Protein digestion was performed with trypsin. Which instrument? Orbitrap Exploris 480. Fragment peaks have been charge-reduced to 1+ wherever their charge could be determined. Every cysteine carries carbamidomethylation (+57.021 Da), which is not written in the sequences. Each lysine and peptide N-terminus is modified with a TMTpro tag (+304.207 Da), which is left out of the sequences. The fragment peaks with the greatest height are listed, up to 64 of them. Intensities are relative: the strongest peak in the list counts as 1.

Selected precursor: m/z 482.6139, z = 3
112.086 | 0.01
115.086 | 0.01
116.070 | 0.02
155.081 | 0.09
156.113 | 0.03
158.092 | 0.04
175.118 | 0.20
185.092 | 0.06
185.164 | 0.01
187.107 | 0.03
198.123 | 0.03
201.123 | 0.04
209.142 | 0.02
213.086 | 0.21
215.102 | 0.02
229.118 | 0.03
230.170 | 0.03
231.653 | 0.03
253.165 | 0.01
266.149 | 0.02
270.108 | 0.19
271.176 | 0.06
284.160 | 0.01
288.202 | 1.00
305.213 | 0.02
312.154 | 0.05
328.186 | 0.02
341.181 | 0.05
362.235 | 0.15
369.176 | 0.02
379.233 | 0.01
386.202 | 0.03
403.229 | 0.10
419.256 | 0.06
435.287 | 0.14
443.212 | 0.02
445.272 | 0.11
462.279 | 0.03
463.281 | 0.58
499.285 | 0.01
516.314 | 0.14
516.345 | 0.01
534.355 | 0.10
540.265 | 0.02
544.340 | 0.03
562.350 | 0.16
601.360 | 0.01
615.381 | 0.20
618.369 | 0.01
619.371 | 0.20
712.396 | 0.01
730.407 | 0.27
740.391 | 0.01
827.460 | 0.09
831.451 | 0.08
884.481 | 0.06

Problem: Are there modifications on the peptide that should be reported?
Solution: Nope.

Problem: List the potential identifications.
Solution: GTVGPDVIDIR, probability 99%

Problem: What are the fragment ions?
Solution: 175.118 is y1 +R | 288.202 is y2 +I | 403.229 is y3 +D | 516.314 is y4 +I | 615.381 is y5 +V | 730.407 is y6 +D | 827.460 is y7 +P | 884.481 is y8 +G | 362.235 is b1 +G | 463.281 is b2 +T | 562.350 is b3 +V | 619.371 is b4 +G | 831.451 is b6 +PD | 158.092 is y1-17 | 271.176 is y2-17 | 386.202 is y3-17 | 499.285 is y4-17 | 712.396 is y6-18 | 445.272 is b2-18 | 544.340 is b3-18 | 601.360 is b4-18 | 435.287 is a2 | 534.355 is a3 | 155.081 is internal-GP | 185.092 is internal-PD-28 | 187.107 is internal-DV-28 | 201.123 is internal-TV | 213.086 is internal-PD | 215.102 is internal-DV | 229.118 is internal-ID | 270.108 is internal-GPD | 312.154 is internal-PDV | 328.186 is internal-DVI | 369.176 is internal-VGPD | 443.212 is internal-DVID | 540.265 is internal-PDVID | 112.086 is R-17 immonium | 305.213 is whole tag

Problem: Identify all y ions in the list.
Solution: y1, y2, y3, y4, y5, y6, y7 and y8.

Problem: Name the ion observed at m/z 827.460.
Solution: The ion at m/z 827.460 is y7, corresponding to the last 7 residues (PDVIDIR), charge 1+.

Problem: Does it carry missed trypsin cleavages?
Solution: The peptide contains none.

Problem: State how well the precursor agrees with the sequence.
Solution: From the calculated m/z, 482.6143, an error of -0.8 ppm follows.